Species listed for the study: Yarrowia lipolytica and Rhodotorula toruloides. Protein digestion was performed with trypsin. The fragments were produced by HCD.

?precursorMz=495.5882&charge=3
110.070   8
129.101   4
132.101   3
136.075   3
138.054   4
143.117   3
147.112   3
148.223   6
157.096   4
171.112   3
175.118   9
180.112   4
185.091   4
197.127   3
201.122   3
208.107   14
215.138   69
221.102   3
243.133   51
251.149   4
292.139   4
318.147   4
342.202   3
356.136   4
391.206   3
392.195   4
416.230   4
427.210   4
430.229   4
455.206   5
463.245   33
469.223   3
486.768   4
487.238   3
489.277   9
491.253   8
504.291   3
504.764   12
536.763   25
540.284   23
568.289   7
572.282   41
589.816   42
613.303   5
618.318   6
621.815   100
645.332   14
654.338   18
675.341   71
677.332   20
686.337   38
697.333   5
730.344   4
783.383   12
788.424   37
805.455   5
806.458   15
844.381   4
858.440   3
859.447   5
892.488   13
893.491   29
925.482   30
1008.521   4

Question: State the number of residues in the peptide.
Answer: 13 residues.

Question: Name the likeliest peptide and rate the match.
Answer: LEVAM(ox)HLGENTVR
Match probability: 0.99
Other contenders: -

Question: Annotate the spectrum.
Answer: 110.070 [Imm-H], 143.117 [int(VA-CO)], 171.112 [int(VA)], 175.118 [y1], 201.122 [int(TV)], 215.138 [a2], 243.133 [b2], 251.149 [int(HL)], 318.147 [int(VAM(ox))], 342.202 [b3], 356.136 [int(AM(ox)H)], 455.206 [int(VAM(ox)H)], 463.245 [y8²⁺], 469.223 [int(AM(ox)HL)], 489.277 [y4], 504.764 [y9-CH4SO²⁺], 536.763 [y9²⁺], 540.284 [y10-CH4SO²⁺], 572.282 [y10²⁺], 589.816 [y11-CH4SO²⁺], 613.303 [y11-NH3²⁺], 618.318 [y5], 621.815 [y11²⁺], 654.338 [y12-CH4SO²⁺], 675.341 [y6], 677.332 [y12-H2O²⁺], 686.337 [y12²⁺], 697.333 [b6], 788.424 [y7], 925.482 [y8], 1008.521 [y9-CH4SO]

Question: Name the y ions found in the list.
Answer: y1, y4, y5, y6, y7, y8, y9, y10, y11 and y12.

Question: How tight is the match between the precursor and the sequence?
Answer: Compared with the calculated m/z (495.5890), the error amounts to -1.7 ppm.

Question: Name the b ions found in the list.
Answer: b2, b3 and b6.

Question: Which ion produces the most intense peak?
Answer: It is y11²⁺ at m/z 621.815: the last 11 residues (VAMHLGENTVR), charge 2+.